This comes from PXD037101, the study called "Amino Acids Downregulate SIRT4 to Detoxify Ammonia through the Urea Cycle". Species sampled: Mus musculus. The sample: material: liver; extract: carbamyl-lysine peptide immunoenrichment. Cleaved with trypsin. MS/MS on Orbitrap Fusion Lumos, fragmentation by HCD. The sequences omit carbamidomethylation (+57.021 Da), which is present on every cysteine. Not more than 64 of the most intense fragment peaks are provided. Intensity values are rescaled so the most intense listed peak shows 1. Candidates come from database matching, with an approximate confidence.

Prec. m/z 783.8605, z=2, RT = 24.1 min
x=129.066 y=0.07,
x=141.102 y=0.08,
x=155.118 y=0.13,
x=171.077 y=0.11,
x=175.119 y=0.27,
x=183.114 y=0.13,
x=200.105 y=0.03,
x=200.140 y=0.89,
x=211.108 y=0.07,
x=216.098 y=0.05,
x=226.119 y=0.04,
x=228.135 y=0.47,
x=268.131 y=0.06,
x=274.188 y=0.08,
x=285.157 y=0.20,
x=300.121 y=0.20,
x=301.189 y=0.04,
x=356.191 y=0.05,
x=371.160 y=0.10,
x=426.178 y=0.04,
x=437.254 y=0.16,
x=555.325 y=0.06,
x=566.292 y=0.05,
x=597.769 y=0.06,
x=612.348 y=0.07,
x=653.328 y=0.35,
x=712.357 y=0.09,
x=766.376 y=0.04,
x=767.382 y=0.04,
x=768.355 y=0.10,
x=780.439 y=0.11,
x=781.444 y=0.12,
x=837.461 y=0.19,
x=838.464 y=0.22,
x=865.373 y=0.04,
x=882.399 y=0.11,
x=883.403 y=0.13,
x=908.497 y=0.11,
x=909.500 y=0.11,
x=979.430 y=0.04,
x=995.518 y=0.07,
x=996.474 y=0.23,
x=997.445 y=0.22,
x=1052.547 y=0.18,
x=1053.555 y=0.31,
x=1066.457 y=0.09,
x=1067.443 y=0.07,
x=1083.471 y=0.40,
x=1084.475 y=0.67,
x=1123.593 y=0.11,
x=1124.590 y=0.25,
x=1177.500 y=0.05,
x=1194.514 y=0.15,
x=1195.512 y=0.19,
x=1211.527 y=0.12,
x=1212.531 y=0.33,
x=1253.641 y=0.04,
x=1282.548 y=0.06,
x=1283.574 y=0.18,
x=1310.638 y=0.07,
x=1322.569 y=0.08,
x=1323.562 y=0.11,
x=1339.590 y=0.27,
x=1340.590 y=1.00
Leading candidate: NIGAQSNNDSEYVR - very high
Mods: none
Intensity explained: 41%
Backbone bonds with an ion: 11 of 13
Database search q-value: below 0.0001
Observed mass: 1565.706 Da
Stretches of unproven order: N1-I2, S6-N7
Annotated peaks:
175.12: y1
274.19: y2
437.25: y3
566.29: y4
653.33: y5
768.36: y6
882.40: y7
1083.47: y9
1211.53: y10
1339.59: y12
228.14: b2
285.16: b3
356.19: b4
865.37: y7-NH3
1066.46: y9-NH3
1194.51: y10-NH3
1322.57: y12-NH3
211.11: b2-NH3
268.13: b3-NH3
200.14: a2
1195.51: y10-NH3 M+1
1323.56: y12-NH3 M+1